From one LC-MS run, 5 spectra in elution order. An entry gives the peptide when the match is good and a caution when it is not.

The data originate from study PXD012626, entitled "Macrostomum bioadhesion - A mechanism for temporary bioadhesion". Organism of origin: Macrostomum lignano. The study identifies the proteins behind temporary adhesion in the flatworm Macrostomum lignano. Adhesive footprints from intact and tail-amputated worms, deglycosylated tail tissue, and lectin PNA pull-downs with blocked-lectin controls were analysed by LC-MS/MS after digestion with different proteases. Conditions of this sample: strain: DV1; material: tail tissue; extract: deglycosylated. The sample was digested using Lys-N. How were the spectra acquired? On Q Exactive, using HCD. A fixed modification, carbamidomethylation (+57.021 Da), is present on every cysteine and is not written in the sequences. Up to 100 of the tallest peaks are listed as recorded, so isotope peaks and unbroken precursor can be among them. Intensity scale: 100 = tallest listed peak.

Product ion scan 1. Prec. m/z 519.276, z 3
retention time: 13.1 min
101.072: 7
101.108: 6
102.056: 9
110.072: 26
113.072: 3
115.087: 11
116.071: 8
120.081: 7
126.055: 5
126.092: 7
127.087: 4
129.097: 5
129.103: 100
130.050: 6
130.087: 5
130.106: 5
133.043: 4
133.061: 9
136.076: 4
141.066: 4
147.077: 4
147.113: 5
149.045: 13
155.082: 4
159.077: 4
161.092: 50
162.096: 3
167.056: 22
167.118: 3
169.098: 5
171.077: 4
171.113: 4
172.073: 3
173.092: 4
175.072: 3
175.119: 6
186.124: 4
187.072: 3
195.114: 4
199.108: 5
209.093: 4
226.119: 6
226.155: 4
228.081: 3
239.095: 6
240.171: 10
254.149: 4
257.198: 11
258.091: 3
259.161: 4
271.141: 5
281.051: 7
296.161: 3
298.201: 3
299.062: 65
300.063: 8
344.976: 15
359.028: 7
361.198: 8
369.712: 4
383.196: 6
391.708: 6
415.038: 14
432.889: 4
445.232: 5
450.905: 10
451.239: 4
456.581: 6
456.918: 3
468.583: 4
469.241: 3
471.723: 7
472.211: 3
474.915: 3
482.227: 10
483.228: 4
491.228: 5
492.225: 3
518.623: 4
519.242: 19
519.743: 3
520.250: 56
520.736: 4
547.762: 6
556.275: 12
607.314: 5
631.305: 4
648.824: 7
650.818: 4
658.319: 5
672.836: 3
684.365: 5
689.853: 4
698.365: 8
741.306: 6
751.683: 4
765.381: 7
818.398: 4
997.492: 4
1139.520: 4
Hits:
* KKPPTADSGDKNGVAA (confidence 0.90)
Mods: none; Measured neutral mass: 1554.806 Da
Annotated peaks:
mz,ion
101.108,a1
129.103,b2++
161.092,y2
162.096,y2 iso1
226.155,b4++
240.171,b2-NH3
257.198,b2
271.141,internal NGV
296.161,internal PPT
361.198,b7-NH3++
369.712,b7++
482.227,internal PPTAD
483.228,internal PPTAD iso1
648.824,b13++
689.853,b14-NH3++
698.365,b14++
818.398,y9
997.492,b10

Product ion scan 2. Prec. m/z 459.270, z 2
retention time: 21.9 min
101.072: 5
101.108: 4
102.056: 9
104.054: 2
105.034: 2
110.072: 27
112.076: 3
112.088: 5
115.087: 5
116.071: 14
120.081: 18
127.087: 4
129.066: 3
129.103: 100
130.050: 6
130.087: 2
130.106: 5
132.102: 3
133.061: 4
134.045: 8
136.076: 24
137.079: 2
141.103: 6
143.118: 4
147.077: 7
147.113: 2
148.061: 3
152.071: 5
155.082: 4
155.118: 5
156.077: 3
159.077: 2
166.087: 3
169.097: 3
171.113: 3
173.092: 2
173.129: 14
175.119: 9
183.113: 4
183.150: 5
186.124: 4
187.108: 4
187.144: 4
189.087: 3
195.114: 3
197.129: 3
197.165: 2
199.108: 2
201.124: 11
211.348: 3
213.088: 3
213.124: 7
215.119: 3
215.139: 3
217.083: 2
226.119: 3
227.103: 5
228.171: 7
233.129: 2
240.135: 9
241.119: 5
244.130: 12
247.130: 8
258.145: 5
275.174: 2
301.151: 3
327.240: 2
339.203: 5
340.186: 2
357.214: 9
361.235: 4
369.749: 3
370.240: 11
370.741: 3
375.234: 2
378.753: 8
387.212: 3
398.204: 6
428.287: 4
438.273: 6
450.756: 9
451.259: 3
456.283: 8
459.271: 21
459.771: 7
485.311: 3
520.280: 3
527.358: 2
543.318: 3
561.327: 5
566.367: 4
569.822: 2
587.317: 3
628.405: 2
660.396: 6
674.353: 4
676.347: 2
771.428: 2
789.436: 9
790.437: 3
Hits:
* KEVKVSLD (confidence 0.98)
Mods: none; Measured neutral mass: 916.525 Da
Annotated peaks:
mz,ion
101.108,a1
102.056,imm E
134.045,y1
240.135,b2-H2O
241.119,b2-NH3
247.130,y2
258.145,b2
339.203,b3-H2O
340.186,b3-NH3
357.214,b3
450.756,prec-NH3++
451.259,prec-NH3++ iso1
459.271,prec++
459.771,prec++ iso1
485.311,b4
543.318,y5-H2O
561.327,y5
566.367,b5-H2O
660.396,y6
771.428,y7-H2O
789.436,y7
790.437,y7 iso1

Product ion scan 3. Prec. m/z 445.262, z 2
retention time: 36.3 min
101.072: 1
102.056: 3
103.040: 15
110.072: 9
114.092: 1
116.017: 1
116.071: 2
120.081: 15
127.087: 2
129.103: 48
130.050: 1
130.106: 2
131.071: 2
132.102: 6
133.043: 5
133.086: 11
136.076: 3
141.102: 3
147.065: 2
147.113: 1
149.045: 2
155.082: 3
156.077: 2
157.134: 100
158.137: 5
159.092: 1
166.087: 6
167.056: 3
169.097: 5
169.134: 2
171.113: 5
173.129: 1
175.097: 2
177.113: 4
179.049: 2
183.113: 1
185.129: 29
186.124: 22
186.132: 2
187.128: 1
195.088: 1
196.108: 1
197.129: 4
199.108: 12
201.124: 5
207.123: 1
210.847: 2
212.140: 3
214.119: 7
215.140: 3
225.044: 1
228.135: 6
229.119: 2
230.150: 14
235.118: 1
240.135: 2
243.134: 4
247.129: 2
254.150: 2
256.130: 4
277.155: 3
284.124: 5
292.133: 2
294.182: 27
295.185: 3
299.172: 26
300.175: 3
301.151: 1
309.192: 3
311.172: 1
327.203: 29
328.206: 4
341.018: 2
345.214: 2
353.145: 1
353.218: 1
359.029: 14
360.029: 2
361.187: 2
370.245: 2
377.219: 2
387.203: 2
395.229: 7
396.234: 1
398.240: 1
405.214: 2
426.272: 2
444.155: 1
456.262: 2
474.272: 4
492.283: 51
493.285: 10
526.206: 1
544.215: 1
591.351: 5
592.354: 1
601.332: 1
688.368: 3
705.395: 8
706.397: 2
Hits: no reliable match
Measured neutral mass: 888.509 Da

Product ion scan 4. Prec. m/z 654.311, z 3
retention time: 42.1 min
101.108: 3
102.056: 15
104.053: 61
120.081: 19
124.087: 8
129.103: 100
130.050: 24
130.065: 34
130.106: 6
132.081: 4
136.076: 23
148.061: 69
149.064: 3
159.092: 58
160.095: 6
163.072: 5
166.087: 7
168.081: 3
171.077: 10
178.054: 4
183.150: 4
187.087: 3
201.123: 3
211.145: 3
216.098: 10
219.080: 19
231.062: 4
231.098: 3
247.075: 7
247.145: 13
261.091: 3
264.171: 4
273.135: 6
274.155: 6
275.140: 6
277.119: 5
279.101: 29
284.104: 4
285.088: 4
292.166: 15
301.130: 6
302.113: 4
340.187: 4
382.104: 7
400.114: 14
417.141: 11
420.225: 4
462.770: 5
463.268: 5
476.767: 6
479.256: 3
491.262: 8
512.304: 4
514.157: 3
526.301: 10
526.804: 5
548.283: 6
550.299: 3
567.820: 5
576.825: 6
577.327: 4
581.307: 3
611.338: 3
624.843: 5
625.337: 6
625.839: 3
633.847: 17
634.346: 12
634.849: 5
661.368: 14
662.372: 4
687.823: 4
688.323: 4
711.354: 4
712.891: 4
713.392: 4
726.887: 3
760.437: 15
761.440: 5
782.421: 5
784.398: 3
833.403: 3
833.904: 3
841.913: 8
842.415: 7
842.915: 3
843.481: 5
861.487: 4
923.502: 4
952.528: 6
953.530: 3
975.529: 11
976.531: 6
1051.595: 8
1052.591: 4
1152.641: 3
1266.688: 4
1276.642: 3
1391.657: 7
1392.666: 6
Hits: none found
Measured neutral mass: 1959.911 Da

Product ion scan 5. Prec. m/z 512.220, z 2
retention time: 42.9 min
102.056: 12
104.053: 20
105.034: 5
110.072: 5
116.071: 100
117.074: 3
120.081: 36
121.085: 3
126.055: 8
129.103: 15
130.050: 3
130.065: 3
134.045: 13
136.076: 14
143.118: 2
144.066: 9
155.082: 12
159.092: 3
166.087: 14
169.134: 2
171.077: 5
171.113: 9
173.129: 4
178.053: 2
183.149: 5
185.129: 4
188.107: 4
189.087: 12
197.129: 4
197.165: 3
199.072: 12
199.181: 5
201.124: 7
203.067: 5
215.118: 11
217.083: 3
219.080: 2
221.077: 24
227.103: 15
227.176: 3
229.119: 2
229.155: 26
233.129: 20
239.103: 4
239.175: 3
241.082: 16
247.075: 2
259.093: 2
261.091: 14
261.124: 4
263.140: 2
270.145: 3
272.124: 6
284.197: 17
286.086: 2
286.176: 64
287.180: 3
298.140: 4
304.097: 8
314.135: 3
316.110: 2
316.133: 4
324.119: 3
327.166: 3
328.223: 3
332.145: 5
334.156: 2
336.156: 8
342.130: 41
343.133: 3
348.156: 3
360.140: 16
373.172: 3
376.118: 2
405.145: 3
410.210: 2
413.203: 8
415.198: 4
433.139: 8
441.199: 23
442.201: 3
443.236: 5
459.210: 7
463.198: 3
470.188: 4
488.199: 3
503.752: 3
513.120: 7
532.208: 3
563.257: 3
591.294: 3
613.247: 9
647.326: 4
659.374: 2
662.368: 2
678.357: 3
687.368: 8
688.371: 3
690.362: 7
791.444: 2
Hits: no confident match
Measured neutral mass: 1022.425 Da